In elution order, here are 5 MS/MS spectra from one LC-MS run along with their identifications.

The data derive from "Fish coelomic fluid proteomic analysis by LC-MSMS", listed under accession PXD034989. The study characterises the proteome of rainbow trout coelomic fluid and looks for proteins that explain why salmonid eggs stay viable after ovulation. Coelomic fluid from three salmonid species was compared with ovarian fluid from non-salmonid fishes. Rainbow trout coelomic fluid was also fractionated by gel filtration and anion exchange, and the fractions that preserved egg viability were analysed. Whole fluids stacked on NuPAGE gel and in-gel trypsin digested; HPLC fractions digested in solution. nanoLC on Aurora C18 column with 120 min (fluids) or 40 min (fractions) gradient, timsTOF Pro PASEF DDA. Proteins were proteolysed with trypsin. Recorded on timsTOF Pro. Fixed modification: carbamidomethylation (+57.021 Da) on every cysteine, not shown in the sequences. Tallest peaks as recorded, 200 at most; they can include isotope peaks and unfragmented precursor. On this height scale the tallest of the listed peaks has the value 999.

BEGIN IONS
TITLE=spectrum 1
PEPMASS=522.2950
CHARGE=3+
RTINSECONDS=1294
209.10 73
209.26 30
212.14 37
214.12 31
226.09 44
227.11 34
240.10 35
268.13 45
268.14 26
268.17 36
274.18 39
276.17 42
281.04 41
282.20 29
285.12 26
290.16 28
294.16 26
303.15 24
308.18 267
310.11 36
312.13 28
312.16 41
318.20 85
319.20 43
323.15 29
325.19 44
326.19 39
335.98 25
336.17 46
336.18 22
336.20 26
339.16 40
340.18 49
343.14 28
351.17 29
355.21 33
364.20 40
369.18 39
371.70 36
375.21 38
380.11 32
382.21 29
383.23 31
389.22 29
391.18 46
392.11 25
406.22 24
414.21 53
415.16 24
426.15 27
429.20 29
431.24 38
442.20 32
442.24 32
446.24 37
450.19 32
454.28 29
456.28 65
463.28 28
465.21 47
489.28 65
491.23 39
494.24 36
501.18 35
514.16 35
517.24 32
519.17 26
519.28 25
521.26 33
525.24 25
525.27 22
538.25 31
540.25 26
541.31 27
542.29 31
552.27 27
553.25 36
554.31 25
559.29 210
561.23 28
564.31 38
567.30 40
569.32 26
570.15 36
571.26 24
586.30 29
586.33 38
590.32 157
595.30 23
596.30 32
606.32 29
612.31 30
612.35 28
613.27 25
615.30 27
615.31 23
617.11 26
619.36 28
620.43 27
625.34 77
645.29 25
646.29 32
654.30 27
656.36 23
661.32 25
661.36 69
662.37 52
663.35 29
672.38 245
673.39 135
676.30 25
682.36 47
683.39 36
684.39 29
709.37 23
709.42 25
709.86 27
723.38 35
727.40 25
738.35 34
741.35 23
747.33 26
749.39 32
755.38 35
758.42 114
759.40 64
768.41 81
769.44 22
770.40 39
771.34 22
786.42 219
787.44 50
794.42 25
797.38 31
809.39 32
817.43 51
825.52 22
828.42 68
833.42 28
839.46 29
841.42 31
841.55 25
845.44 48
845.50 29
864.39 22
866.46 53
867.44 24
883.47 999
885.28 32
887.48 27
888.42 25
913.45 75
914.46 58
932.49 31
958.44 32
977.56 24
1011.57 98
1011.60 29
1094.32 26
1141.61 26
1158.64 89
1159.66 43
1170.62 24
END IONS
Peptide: AHVVFKPNLQQQR
Conf.: 99%
Marked peaks: 209.10 [b2]; 290.16 [b3-H2O]; 308.18 [b3]; 325.19 [int(PNL)]; 336.20 [int(HVV)]; 389.22 [b4-H2O]; 414.21 [y3-NH3]; 431.24 [y3]; 442.24 [y7++]; 554.31 [b5]; 559.29 [y4]; 672.38 [y5]; 673.39 [y5 M+1]; 786.42 [y6]; 866.46 [y7-NH3]; 883.47 [y7]; 1011.57 [y8]; 1141.61 [y9-NH3]; 1158.64 [y9]
Another precursor seems to contribute: LSSPATLNSR/2 at m/z 523.29, with 489.28 [y4]; 590.32 [y5]; 661.36 [y6]; 758.42 [y7]; 932.49 [y9]

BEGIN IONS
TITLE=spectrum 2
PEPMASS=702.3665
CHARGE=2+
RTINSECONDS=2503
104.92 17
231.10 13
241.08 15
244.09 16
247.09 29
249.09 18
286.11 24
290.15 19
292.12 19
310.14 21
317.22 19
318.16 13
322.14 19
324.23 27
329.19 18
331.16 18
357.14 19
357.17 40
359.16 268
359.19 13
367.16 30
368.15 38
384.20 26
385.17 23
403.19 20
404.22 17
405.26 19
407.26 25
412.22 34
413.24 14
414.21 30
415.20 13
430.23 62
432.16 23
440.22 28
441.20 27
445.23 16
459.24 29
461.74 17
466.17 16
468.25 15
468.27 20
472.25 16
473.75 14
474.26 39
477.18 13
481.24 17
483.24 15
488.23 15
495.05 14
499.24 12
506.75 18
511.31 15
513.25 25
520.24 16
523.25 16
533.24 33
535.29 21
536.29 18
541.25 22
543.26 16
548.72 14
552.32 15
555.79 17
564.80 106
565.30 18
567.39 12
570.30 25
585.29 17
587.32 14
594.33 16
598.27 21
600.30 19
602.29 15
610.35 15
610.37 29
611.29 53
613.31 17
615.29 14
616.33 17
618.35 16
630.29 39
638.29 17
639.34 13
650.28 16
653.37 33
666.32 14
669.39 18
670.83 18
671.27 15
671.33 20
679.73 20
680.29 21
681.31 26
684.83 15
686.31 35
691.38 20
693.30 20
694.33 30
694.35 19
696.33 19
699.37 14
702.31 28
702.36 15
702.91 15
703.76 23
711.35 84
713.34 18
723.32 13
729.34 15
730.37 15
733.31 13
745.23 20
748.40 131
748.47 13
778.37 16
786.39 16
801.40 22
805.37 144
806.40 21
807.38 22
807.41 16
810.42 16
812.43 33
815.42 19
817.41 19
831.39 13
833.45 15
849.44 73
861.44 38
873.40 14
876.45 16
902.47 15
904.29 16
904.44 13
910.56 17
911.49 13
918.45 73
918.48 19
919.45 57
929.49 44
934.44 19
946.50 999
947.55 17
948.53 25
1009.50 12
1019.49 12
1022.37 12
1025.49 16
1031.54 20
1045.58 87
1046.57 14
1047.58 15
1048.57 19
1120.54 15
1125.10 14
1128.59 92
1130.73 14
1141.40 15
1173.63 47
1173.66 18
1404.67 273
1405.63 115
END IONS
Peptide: TEQVPTGGVMSVAK
Conf.: 99%
Marked peaks: 231.10 [b2]; 317.22 [y3]; 331.16 [a3]; 359.16 [b3]; 412.22 [int(PTGGV)]; 440.22 [b4-H2O]; 441.20 [b4-NH3]; 473.75 [y10++]; 535.29 [y5]; 543.26 [int(PTGGVM)]; 587.32 [y12++]; 691.38 [y7]; 696.33 [b7-NH3]; 702.36 [p++]; 713.34 [b7]; 748.40 [y8]; 849.44 [y9]; 929.49 [y10-NH3]; 946.50 [y10]; 1045.58 [y11]; 1046.57 [y11 M+1]; 1047.58 [y11 M+2]; 1173.63 [y12]

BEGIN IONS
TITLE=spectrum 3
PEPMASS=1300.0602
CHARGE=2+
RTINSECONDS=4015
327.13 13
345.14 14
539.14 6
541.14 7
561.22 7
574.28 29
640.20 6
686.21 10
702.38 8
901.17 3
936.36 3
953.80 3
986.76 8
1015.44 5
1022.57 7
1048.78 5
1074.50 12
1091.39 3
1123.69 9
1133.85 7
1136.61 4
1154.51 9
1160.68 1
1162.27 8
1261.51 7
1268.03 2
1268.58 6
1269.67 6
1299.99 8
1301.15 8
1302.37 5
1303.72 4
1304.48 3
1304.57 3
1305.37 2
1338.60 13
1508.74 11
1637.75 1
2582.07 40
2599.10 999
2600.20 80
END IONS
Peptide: CMCSFLYEGLACQNYKPDNTK
Conf.: 90%
Marked peaks: 539.14 [b4]; 574.28 [y5]; 686.21 [b5]; 702.38 [y6]; 1074.50 [y18++]; 1091.39 [b8]; 1154.51 [y19++]; 1261.51 [b10]; 1338.60 [y11]; 1508.74 [y13]; 1637.75 [y14]; 2599.10 [p]

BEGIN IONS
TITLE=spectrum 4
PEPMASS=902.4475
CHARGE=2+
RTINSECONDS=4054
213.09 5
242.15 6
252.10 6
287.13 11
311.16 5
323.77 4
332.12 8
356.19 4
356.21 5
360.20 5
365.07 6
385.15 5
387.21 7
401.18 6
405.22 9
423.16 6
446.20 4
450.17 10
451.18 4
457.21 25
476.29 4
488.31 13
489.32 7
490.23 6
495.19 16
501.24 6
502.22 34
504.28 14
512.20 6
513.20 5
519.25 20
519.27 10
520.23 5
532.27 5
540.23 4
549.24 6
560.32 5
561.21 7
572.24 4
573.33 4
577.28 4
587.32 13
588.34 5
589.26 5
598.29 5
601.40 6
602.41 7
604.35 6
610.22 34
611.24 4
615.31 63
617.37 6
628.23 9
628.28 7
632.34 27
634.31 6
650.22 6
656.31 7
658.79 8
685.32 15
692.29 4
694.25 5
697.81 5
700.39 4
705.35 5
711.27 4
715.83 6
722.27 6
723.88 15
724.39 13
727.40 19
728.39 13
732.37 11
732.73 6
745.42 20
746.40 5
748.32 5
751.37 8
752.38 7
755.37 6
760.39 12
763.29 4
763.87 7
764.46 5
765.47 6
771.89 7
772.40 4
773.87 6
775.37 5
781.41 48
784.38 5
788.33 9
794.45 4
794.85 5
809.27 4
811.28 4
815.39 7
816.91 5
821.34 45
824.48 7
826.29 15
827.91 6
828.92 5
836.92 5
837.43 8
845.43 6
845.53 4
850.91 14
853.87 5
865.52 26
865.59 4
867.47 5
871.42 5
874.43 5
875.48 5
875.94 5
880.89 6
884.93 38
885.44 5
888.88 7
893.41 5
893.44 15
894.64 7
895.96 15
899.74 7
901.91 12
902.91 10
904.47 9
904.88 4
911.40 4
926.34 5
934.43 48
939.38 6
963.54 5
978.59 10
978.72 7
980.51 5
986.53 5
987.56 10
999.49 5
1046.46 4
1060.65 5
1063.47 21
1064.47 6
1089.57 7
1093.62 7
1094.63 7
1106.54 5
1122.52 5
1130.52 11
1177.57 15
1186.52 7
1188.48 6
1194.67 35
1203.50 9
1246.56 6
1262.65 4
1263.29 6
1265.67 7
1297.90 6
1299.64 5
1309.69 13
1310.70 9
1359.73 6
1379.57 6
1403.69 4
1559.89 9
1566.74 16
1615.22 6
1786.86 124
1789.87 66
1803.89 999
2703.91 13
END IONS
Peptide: NENHDTDITYLILSR
Conf.: 90%
Marked peaks: 488.31 [y4]; 489.32 [y4 M+1]; 495.19 [b4]; 512.20 [b9-NH3++]; 601.40 [y5]; 610.22 [b5]; 658.79 [b11++]; 694.25 [b6-NH3]; 711.27 [b6]; 723.88 [y12++]; 724.39 [y12++ M+1]; 764.46 [y6]; 771.89 [y13-H2O++]; 772.40 [y13-H2O++ M+1]; 809.27 [b7-NH3]; 815.39 [b14++]; 826.29 [b7]; 836.92 [y14-NH3++]; 837.43 [y14-NH3++ M+1]; 845.43 [y14++]; 865.52 [y7]; 893.44 [p-H2O++]; 939.38 [b8]; 978.59 [y8]; 1093.62 [y9]; 1094.63 [y9 M+1]; 1194.67 [y10]; 1203.50 [b10]; 1309.69 [y11]; 1310.70 [y11 M+1]; 1803.89 [p]

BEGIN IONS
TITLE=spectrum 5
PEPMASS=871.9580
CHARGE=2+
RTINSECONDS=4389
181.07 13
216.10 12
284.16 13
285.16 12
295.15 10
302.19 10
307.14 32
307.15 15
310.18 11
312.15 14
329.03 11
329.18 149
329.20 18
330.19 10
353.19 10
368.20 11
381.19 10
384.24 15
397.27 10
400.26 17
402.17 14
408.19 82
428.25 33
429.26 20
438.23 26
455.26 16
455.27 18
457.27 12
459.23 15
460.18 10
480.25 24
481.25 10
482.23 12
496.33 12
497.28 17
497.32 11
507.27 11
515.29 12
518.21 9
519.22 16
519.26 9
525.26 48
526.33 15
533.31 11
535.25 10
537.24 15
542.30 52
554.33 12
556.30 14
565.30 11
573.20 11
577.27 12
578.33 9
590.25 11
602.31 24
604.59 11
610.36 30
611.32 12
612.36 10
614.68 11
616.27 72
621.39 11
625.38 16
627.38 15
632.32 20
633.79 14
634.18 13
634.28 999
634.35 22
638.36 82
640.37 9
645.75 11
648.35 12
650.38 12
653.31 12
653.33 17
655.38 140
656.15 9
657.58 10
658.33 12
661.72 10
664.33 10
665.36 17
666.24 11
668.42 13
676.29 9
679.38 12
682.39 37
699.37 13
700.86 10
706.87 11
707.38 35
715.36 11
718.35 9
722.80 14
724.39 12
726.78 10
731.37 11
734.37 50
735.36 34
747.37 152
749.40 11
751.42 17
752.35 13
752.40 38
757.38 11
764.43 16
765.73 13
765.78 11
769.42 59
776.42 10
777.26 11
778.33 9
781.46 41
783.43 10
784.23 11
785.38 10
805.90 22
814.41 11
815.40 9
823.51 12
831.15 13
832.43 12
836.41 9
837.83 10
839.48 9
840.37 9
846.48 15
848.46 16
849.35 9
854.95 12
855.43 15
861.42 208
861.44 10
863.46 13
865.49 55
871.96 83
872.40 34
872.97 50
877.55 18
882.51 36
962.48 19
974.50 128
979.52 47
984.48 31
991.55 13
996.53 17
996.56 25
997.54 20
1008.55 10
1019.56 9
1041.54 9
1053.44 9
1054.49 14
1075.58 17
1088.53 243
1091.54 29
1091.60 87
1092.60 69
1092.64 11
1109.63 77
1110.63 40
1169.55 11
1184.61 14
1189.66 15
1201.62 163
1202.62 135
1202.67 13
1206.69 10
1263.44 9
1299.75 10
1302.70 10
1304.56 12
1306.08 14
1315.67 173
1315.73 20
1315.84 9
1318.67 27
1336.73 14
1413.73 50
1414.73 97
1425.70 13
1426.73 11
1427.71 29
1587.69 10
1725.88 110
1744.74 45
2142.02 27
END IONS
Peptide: TNLVNLNLNIPETCK
Conf.: 99%
Marked peaks: 216.10 [b2]; 307.14 [y2]; 312.15 [b3-NH3]; 329.18 [b3]; 400.26 [a4]; 408.19 [y3]; 428.25 [b4]; 429.26 [b4 M+1]; 519.22 [y4-H2O]; 525.26 [b5-NH3]; 537.24 [y4]; 542.30 [b5]; 616.27 [y5-H2O]; 627.38 [a6]; 634.28 [y5]; 638.36 [b6-NH3]; 655.38 [b6]; 658.33 [y11++]; 699.37 [y12-NH3++]; 747.37 [y6]; 751.42 [b7-H2O]; 752.40 [b7-NH3]; 764.43 [y13++]; 769.42 [b7]; 861.42 [y7]; 863.46 [p-NH3++]; 865.49 [b8-NH3]; 871.96 [p++]; 882.51 [b8]; 974.50 [y8]; 979.52 [b9-NH3]; 996.56 [b9]; 1088.53 [y9]; 1091.60 [b10-H2O]; 1092.60 [b10-H2O M+1]; 1109.63 [b10]; 1110.63 [b10 M+1]; 1184.61 [y10-NH3]; 1189.66 [b11-NH3]; 1201.62 [y10]; 1202.62 [y10 M+1]; 1206.69 [b11]; 1315.67 [y11]; 1414.73 [y12]